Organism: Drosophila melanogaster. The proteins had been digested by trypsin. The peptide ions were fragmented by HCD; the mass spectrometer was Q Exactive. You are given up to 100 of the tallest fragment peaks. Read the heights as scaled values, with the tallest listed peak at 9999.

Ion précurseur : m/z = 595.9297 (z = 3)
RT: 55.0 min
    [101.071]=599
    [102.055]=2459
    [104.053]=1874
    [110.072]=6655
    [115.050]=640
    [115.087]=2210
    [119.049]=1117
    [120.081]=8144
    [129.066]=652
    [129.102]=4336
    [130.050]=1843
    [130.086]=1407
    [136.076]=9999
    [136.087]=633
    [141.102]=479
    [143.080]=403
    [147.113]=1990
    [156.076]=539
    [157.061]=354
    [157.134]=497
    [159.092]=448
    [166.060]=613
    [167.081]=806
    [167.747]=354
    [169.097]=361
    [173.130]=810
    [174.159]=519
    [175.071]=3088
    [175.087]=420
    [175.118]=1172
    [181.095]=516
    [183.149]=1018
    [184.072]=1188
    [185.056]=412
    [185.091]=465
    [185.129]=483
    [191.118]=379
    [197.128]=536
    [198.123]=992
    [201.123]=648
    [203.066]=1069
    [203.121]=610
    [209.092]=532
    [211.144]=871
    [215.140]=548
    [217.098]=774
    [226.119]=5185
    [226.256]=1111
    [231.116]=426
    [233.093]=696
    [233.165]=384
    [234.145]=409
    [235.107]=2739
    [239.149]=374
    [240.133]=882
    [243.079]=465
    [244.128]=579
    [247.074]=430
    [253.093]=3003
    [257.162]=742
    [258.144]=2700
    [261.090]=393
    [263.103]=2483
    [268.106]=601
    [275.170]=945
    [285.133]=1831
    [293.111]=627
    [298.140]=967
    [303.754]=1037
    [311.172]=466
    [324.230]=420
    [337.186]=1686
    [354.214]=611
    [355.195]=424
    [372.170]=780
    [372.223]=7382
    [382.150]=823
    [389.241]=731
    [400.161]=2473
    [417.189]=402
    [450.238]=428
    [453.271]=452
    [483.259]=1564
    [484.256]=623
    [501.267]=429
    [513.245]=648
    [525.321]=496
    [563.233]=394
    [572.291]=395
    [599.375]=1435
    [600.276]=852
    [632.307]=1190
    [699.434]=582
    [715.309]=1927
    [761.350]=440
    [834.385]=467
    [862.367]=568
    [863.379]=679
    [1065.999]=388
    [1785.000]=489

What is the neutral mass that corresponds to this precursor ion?
A neutral mass of 1784.767 Da follows from (m/z − 1.00728) × 3.

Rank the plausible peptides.
#1 DSLFHDFYEMEPQK - secure

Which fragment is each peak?
y1 +K	147.113
y2 +Q	275.170
y3 +P	372.223
y4 +E	501.267
y5 +M	632.307
y6 +E	761.350
b2 +DS	203.066
b5 +LFH	600.276
b6 +D	715.309
b7 +F	862.367
y1-H2O	129.102
y1-NH3	130.086
y2-H2O	257.162
y2-NH3	258.144
y3-H2O	354.214
y3-NH3	355.195
y4-H2O	483.259
y6-H2O++	372.170
b2-H2O	185.056
b3-H2O	298.140
a2	175.071
int SL-CO	173.130
int PQ-CO	198.123
int SL	201.123
int PQ	226.119
int EM-CO	233.093
int DF-CO	235.107
int EM-H2O	243.079
int HD	253.093
int EM	261.090
int DF	263.103
int FH	285.133
int YE	293.111
int FHD	400.161
int LFHD	513.245
Q immonium	101.071
E immonium	102.055
M immonium	104.053
H immonium	110.072
F immonium	120.081
Y immonium	136.076